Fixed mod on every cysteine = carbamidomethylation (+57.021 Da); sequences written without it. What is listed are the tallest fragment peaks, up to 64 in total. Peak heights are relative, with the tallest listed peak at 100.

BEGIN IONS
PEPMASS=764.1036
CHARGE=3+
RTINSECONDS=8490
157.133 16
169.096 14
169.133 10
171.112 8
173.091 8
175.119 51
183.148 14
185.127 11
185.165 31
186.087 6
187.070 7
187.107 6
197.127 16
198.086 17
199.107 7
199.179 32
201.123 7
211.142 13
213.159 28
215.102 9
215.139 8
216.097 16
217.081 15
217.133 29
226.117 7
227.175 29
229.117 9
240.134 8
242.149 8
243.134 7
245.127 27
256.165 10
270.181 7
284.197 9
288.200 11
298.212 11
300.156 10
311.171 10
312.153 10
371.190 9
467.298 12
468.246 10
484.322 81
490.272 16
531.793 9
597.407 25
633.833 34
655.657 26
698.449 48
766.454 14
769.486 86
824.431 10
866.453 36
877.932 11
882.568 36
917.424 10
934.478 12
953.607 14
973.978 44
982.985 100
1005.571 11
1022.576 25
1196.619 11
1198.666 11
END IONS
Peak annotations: y_7+ = 769.486, y_4+ = 484.322, y_1+ = 175.119, y_6+ = 698.449, b_9+ = 866.453, y_8+ = 882.568, a_2+ = 199.179, b_2+ = 227.175, y_5+ = 597.407, y_9+ = 953.607, y_4-NH3+ = 467.298, b_3+ = 298.212, y_2+ = 288.200, internal VDP = 312.153, internal AAI = 256.165, internal PAA = 240.134
Hits:
  LLADVDPAAITDAAALATLPVLR: 0.99
Formula: C103H176N26O32
Error: -2.4 ppm
Source protein: Phenylacetate-CoA ligase, putative (SPO3289, Q5LNC3)
Observed mass: 2289.289 Da
Order not shown by the fragments: D4-A9, I10-A14, P20-V21

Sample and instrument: The study covers Alteromonas macleodii and Ruegeria pomeroyi DSS-3. The sample: strain: DSS-3; material: cells; medium: acetate. Proteins were proteolysed with trypsin. Instrument | Orbitrap Fusion.